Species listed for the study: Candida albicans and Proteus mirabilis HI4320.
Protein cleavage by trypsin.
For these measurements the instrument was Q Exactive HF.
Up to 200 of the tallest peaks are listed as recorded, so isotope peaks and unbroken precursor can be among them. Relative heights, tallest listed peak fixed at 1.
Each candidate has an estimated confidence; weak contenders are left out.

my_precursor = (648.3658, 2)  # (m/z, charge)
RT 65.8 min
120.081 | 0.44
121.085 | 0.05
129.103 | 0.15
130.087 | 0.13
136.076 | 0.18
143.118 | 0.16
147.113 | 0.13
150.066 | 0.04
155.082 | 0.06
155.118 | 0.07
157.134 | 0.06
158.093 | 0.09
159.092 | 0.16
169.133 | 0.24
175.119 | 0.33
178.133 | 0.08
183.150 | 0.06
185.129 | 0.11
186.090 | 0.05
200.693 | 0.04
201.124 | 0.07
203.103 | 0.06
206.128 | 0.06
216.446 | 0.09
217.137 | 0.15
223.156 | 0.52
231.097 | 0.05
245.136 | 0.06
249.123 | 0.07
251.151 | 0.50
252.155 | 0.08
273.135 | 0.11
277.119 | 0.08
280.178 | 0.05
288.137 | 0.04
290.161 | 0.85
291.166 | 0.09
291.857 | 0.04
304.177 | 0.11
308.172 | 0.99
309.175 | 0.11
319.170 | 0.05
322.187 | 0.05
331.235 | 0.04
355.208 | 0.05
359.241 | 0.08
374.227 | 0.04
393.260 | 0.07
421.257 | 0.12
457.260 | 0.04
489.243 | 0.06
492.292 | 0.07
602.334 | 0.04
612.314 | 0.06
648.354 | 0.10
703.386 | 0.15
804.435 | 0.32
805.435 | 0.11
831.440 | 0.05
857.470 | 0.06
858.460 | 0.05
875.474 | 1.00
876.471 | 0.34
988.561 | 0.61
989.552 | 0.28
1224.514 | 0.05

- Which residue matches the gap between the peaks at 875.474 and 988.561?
  The spacing comes out at 113.087. That corresponds to leucine or isoleucine (L/I), residue mass 113.084.

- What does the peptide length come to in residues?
  The peptide is 12 residues long.

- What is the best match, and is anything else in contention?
  1) GIHLATGTWIAR: 99%

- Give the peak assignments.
  y8	875.474
b3	308.172
b3-H2O	290.161
y9	988.561
int(IH-CO)	223.156
int(IH)	251.151
y8 13C	876.471
y1	175.119
y7	804.435
imm(W)	159.092
a2	143.118
y6	703.386
b4	421.257
y7 13C	805.435
b3 13C	309.175
int(LA)	185.129
b3-H2O 13C	291.166
y1-NH3	158.093
y3	359.241
int(IH) 13C	252.155
a4	393.260
b5	492.292
int(LA-CO)	157.134
y8-H2O	857.470
a3	280.178
int(HLA)	322.187

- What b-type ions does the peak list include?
  b3, b4 and b5.

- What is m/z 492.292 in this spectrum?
  m/z 492.292 is due to b5, that is, the first 5 residues (GIHLA), charge 1+.

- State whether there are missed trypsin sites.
  Zero.